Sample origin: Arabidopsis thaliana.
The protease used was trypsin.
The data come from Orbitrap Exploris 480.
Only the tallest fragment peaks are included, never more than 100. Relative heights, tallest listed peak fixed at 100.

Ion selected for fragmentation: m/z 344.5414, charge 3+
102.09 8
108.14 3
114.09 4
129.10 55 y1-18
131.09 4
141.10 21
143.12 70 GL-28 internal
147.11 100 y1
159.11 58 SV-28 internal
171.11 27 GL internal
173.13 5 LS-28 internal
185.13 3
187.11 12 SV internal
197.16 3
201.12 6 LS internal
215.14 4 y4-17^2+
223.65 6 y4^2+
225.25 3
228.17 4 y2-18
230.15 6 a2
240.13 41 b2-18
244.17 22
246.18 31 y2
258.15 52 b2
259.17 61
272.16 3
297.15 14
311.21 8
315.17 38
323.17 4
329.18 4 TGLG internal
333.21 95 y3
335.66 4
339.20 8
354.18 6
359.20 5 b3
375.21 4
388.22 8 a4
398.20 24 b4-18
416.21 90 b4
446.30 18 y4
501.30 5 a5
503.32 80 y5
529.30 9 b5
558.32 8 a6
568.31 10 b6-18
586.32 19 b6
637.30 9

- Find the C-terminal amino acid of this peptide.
  K (lysine).

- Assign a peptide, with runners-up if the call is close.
  KETGLGLSVK
Conf.: firm, 99%